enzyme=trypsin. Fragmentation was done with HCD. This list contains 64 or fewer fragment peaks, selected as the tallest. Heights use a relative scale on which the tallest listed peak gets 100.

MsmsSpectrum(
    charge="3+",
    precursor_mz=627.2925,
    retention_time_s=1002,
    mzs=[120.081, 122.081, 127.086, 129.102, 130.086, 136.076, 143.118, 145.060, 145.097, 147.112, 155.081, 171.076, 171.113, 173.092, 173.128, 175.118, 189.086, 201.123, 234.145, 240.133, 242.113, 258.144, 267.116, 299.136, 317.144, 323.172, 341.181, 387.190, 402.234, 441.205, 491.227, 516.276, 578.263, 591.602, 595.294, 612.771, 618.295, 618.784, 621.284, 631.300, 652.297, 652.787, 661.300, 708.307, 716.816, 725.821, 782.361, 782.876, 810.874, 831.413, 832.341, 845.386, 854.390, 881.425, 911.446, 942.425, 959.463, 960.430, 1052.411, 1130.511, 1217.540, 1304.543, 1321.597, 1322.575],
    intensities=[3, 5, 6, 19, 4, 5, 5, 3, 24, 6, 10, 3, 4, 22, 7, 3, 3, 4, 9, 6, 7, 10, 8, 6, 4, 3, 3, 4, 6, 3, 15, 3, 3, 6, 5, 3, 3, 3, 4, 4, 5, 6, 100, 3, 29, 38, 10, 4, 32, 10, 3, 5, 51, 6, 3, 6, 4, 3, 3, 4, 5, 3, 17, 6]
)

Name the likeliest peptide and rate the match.
ATSGIEPNNDRFSPC[+57.0215]SK, secure

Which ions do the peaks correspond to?
m/z 661.300: y11++
m/z 854.390: y15++
m/z 725.821: y12++
m/z 810.874: y14++
m/z 716.816: y12-H2O++
m/z 145.097: a2
m/z 173.092: b2
m/z 129.102: y1-H2O
m/z 1321.597: y11
m/z 491.227: y4
m/z 782.361: y13++
m/z 258.144: internal-SGI
m/z 155.081: b2-H2O
m/z 234.145: y2
m/z 242.113: b3-H2O
m/z 240.133: internal-SGI-H2O
m/z 147.112: y1
m/z 652.787: y11-NH3++
m/z 881.425: y7
m/z 299.136: b4-H2O
m/z 845.386: y15-H2O++
m/z 652.297: y11-H2O++
m/z 143.118: internal-GI-CO
m/z 171.113: internal-GI
m/z 387.190: internal-SGIE
m/z 317.144: b4
m/z 130.086: y1-NH3
m/z 621.284: prec-H2O+++
m/z 189.086: internal-TS
m/z 578.263: y5
m/z 708.307: y6-NH3
m/z 612.771: y10++
m/z 120.081: imm F
m/z 171.076: internal-TS-H2O
m/z 145.060: internal-SG

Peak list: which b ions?
b2 and b4.

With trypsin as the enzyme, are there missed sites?
1 skipped, after R11.